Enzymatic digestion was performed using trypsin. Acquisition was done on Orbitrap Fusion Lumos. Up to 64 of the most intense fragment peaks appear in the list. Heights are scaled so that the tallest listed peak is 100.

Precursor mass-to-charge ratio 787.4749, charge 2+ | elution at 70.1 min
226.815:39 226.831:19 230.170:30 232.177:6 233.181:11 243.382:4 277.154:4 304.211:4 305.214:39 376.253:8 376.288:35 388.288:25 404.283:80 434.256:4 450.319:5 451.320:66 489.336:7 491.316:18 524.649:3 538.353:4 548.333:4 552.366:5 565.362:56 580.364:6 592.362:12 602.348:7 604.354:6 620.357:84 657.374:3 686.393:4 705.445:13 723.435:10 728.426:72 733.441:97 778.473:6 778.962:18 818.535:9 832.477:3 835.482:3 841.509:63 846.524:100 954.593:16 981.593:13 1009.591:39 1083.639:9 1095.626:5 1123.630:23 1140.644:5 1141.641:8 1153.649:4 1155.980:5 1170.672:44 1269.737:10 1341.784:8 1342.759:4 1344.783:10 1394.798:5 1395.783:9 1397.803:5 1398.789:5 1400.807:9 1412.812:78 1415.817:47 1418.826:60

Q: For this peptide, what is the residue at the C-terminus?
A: Lysine, symbol K.

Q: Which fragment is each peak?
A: 277.154: internal LY, 305.214: intact tag, 376.288: a1, 404.283: b1, 451.320: y1, 491.316: b2, 548.333: y2-NH3, 565.362: y2, 592.362: a3, 602.348: b3-H2O, 620.357: b3, 705.445: a4, 728.426: y3, 733.441: b4, 778.473: precursor-H2O^2, 778.962: precursor-NH3^2, 818.535: a5, 841.509: y4, 846.524: b5, 954.593: y5, 981.593: a6, 1009.591: b6, 1083.639: y6, 1123.630: b7, 1153.649: y7-NH3, 1170.672: y7

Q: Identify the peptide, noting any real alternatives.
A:
1) (tmtpro)-VSEILYNK(tmtpro) (99%)

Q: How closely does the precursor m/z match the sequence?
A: m/z calculated: 787.4759. Resulting error: -1.3 ppm.

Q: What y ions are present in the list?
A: y1, y2, y3, y4, y5, y6 and y7.

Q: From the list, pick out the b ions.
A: b1, b2, b3, b4, b5, b6 and b7.